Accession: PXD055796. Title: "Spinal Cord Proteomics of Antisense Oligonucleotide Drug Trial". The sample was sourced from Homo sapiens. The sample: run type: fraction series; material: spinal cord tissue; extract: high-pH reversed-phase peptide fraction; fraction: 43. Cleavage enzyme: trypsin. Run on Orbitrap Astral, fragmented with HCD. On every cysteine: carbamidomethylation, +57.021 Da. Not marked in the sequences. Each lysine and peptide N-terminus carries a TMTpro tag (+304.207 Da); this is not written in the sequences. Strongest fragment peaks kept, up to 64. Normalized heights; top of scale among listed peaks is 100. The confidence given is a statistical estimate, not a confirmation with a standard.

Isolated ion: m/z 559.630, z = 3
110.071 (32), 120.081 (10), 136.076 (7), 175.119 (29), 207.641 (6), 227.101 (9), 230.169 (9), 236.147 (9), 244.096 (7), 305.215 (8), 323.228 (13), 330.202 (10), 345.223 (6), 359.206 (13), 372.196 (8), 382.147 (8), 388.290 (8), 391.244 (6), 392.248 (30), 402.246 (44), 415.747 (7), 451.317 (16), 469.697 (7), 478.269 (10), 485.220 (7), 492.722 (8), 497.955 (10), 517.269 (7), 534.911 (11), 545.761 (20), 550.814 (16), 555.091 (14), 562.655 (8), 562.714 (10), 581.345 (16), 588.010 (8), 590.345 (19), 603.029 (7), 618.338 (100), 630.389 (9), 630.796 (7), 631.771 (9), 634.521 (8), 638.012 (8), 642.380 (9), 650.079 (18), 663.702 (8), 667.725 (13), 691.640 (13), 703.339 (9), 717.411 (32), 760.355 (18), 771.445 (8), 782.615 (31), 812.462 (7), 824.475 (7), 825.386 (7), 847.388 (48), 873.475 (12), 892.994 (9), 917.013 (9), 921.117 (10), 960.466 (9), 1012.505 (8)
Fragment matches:
175.119  y1
305.215  tag ion
345.223  y3
392.248  b1
402.246  y4
517.269  y5
590.345  a3
618.338  b3
703.339  y7
717.411  b4
760.355  y8
847.388  y9
960.466  y10
Top hit: SPEVLSGGEDGAVR
Confidence in the match: 0.99
Formula: C64[13C]7H118N18[15N]2O26; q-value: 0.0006